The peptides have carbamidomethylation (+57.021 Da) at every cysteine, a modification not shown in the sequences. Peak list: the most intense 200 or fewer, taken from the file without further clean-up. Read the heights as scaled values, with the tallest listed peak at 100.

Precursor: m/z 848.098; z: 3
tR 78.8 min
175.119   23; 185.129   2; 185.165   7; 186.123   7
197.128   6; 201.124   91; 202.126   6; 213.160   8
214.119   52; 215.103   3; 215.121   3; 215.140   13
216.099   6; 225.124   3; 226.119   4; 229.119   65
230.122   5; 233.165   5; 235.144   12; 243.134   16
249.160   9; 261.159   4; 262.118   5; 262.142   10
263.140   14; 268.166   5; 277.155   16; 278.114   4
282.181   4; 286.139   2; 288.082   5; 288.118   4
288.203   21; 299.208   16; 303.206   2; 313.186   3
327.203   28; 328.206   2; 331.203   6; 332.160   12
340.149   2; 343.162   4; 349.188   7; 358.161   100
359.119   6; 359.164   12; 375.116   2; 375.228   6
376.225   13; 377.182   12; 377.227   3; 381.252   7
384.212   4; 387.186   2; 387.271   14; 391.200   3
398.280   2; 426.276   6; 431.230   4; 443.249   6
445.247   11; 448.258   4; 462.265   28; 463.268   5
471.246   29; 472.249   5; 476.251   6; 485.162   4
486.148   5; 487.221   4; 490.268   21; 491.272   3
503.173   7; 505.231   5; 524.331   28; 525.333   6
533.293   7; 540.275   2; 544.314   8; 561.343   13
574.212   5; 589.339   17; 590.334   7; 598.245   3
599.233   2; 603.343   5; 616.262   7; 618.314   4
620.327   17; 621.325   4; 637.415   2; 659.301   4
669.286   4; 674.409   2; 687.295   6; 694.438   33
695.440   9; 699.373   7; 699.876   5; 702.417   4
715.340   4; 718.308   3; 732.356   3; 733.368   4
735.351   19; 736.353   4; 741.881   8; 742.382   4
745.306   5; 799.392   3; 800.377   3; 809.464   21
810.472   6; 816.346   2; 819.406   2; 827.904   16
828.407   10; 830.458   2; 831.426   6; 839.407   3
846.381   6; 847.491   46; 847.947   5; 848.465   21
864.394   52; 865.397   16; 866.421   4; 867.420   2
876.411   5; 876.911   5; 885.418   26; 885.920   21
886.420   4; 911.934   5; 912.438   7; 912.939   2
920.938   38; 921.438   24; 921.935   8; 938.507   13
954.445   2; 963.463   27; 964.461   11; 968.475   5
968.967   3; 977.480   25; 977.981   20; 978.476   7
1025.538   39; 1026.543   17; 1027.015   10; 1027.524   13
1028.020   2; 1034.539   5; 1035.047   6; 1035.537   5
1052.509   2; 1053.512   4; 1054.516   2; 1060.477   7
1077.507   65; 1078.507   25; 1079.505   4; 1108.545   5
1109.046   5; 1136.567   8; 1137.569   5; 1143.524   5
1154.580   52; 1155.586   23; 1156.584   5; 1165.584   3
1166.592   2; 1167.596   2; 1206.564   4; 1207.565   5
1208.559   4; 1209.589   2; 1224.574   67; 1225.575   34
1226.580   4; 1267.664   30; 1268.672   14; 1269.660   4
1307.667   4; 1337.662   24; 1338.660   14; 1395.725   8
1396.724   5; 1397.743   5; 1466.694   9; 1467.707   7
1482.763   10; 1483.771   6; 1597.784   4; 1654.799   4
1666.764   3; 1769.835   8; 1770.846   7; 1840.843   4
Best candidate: GGVLYVLADGDSQIESEDGIHVIR
Est. probability: 0.99
Other contenders: -
Mods: none; Formula: C110H176N30O39; Theoretical neutral mass: 2541.2711 Da; Bonds covered: 21 of 23; Protein: Glutamine--fructose-6-phosphate aminotransferase [isomerizing] (glmS, Q1DF02); Species: Myxococcus xanthus; Measured neutral mass: 2541.272 Da; Stretches of unproven order: G1-V3
Labelled peaks:
175.119: y1
288.203: y2
387.271: y3
524.331: y4
637.415: y5
694.438: y6
809.464: y7
938.507: y8
1025.538: y9
1154.580: y10
1267.664: y11
1395.725: y12
1482.763: y13
741.881: y13(2+)
1597.784: y14
799.392: y14(2+)
1654.799: y15
827.904: y15(2+)
1769.835: y16
885.418: y16(2+)
920.938: y17(2+)
977.480: y18(2+)
1027.015: y19(2+)
1108.545: y20(2+)
214.119: b3
327.203: b4
490.268: b5
589.339: b6
702.417: b7
1136.567: y10-H2O
733.368: y13-NH3(2+)
876.411: y16-H2O(2+)
911.934: y17-H2O(2+)
968.475: y18-H2O(2+)
186.123: a3
299.208: a4
561.343: a6
286.139: internal DGI
288.082: internal DGD
359.119: internal ADGD
375.116: internal DGDS
376.225: internal VLY
215.121: b3+i
328.206: b4+i
377.227: internal VLY+i
491.272: b5+i
525.333: y4+i
695.440: y6+i
742.382: y13(2+)+i
810.472: y7+i
828.407: y15(2+)+i
876.911: y16-H2O(2+)+i
885.920: y16(2+)+i
886.420: y16(2+)+2i
912.438: y17-H2O(2+)+i
912.939: y17-H2O(2+)+2i
921.438: y17(2+)+i
921.935: y17(2+)+2i
977.981: y18(2+)+i
978.476: y18(2+)+2i
1026.543: y9+i
1027.524: y19(2+)+i
1028.020: y19(2+)+2i
1109.046: y20(2+)+i
1137.569: y10-H2O+i
1155.586: y10+i
1156.584: y10+2i
1268.672: y11+i
1396.724: y12+i
1483.771: y13+i
1770.846: y16+i
Probable second peptide in the scan: DIELFNVEDSASLDK, charge 2, m/z 847.90; its peaks: b2 229.119, y2 262.142, b3 358.161, b4 471.246, y5 533.293, b5 618.314, y6 620.327, b6 732.356, y7 735.351, b7 831.426, y8 864.394, y9 963.463, y10 1077.507, y11 1224.574, y12 1337.662, y13 1466.694

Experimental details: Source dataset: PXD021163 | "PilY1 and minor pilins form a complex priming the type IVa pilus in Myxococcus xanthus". Sample organism: Myxococcus xanthus DK 1622. Sample conditions: strain: DK1622 derivative. enzyme=trypsin. For these measurements the instrument was Q Exactive.